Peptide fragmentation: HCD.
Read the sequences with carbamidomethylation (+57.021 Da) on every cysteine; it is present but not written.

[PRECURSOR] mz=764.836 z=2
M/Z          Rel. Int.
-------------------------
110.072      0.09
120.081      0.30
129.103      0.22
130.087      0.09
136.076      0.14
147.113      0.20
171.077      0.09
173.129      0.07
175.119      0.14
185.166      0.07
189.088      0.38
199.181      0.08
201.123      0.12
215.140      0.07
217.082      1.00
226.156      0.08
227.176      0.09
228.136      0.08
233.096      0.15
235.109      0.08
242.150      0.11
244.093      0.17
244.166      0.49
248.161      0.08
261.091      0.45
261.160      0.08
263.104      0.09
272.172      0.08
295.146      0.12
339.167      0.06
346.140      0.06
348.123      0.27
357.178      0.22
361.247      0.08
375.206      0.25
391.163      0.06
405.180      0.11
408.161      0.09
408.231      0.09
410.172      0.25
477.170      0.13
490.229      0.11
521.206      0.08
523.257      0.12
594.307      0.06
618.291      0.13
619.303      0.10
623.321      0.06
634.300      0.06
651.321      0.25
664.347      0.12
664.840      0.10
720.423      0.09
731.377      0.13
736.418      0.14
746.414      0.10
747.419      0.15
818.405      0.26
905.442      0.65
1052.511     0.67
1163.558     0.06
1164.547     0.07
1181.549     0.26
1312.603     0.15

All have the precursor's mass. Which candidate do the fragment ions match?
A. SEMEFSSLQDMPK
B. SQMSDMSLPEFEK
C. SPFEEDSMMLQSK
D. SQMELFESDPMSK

The answer is SEMEFSSLQDMPK, option A. Matches (b and y ions) = 14 for A, 1 for B, 1 for C and 1 for D.

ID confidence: 0.99
Assigned peaks: b2 (217.08), y9 (1052.51), y8 (905.44), y2 (244.17), int(EM) (261.09), a2 (189.09), immonium F (120.08), b3 (348.12), y10 (1181.55), y7 (818.41), y3 (375.21), int(LQD) (357.18), y1-H2O (129.10), y1 (147.11), int(QD) (244.09), y11 (1312.60), int(EM-CO) (233.10), y6 (731.38), b4 (477.17), y5 (618.29), int(SL) (201.12), int(LQ) (242.15), y4 (490.23), y1-NH3 (130.09), int(MEF) (408.16), y2-H2O (226.16), int(FS) (235.11), int(SL-CO) (173.13)